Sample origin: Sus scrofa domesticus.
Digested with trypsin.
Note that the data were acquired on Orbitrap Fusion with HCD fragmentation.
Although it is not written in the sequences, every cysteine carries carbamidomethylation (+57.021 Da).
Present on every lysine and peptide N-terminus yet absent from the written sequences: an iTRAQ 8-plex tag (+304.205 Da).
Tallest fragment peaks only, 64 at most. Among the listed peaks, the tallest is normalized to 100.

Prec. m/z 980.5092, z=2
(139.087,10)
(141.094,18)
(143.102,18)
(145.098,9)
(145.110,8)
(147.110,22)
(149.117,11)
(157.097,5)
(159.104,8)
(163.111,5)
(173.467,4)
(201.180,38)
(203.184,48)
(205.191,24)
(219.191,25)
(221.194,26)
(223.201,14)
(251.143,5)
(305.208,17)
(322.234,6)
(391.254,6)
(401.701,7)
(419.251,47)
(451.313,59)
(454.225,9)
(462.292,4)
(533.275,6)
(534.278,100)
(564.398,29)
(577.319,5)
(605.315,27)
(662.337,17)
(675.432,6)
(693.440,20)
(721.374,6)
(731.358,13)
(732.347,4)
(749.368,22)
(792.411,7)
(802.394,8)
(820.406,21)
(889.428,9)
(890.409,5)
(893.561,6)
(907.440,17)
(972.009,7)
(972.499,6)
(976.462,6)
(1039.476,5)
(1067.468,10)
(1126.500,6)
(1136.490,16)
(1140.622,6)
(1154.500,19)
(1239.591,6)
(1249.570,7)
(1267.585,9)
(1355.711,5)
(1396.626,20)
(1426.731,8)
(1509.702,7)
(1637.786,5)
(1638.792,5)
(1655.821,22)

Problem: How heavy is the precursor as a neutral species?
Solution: Applying (m/z − 1.00728) × 2 yields 1959.004 Da.

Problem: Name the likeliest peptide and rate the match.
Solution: NDAGSASCSIELK (very strong)

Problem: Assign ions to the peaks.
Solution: y1 = 451.313, y2 = 564.398, y3 = 693.440, y5 = 893.561, y7 = 1140.622, y10 = 1355.711, y11 = 1426.731, b1 = 419.251, b2 = 534.278, b3 = 605.315, b4 = 662.337, b5 = 749.368, b6 = 820.406, b7 = 907.440, b8 = 1067.468, b9 = 1154.500, b10 = 1267.585, b11 = 1396.626, b12 = 1509.702, y3-H2O = 675.432, b5-H2O = 731.358, b5-NH3 = 732.347, b6-H2O = 802.394, b7-H2O = 889.428, b7-NH3 = 890.409, b9-H2O = 1136.490, b10-H2O = 1249.570, a1 = 391.254, a3 = 577.319, a5 = 721.374, a6 = 792.411, a8 = 1039.476, a9 = 1126.500, a10 = 1239.591, prec-NH3++ = 972.009